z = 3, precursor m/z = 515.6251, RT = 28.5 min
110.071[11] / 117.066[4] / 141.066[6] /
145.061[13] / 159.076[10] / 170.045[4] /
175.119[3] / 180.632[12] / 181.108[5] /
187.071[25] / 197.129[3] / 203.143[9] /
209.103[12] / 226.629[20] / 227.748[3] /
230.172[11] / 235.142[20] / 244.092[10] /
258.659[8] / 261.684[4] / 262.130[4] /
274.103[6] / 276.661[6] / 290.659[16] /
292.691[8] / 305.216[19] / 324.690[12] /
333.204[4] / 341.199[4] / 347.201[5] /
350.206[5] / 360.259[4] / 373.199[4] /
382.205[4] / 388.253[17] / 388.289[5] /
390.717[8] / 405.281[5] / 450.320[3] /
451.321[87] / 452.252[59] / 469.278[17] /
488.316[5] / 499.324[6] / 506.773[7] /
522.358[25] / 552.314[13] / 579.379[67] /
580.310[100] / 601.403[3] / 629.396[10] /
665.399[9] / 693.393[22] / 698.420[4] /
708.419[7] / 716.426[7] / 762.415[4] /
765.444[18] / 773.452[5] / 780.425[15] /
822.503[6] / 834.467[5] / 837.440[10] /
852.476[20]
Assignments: 451.321 y1, 522.358 y2, 261.684 y2^2, 579.379 y3, 708.419 y4, 765.444 y5, 852.476 y6, 452.252 b1, 580.310 b2, 693.393 b3, 780.425 b4, 837.440 b5, 834.467 y6-H2O, 629.396 b3-CH4SO, 716.426 b4-CH4SO, 762.415 b4-H2O, 773.452 b5-CH4SO, 552.314 a2, 665.399 a3, 117.066 int(SG-CO), 145.061 int(SG), 159.076 int(GE-CO), 187.071 int(GE), 244.092 int(GEG), 274.103 int(SGE), 305.216 whole tag
Interpretation: [TMTpro]-M[Oxidation]QLSGEGAK[TMTpro]
Estimated confidence: almost certain, 99%
Modifications: a TMTpro tag on the N-terminus, oxidation on M1 and a TMTpro tag on K9 | Mass error: +0.6 ppm | Explained intensity: 66% | Cleavages seen: 8 of 8 | Protein's organism: Homo sapiens | Neutral mass: 1543.853 Da | Residues the ladder does not order: none

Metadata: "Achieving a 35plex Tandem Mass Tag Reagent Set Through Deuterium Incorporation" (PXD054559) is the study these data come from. The analysed material came from Homo sapiens. Conditions of this sample: material: cells. Digestion protease: trypsin. Fragmented using HCD.